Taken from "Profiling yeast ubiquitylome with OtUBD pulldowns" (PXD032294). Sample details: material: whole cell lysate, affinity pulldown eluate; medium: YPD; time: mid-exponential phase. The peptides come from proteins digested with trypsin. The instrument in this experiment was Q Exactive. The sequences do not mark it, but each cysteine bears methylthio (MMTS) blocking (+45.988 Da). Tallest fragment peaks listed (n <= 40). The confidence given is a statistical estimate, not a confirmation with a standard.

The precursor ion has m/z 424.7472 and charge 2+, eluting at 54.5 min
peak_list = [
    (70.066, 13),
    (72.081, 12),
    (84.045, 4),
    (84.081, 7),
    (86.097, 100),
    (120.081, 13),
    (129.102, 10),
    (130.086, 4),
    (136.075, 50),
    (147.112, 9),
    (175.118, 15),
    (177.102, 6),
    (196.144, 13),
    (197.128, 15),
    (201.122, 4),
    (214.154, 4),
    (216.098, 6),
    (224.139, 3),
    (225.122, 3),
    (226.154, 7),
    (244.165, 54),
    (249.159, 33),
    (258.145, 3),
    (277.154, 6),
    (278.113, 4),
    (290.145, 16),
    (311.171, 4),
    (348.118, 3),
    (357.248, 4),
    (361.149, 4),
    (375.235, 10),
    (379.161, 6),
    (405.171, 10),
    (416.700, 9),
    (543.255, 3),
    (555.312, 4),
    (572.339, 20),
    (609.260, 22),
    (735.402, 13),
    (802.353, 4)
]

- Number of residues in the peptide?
  It contains 7 residues.

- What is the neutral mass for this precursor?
  Evaluating 2 × (m/z − 1.00728) gives 847.480 Da.

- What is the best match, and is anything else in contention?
  LYNTLPK
Probability: 0.99

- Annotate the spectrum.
  70.066 = Imm-P; 84.081 = Imm-K-NH3; 86.097 = Imm-L/I; 129.102 = y1-H2O; 130.086 = y1-NH3; 136.075 = Imm-Y; 147.112 = y1; 216.098 = internal NT; 226.154 = y2-H2O; 244.165 = y2; 249.159 = a2; 277.154 = b2; 278.113 = internal YN; 357.248 = y3; 361.149 = internal YNT-H2O; 379.161 = internal YNT; 555.312 = y5-NH3; 572.339 = y5; 735.402 = y6

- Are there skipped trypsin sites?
  It has none.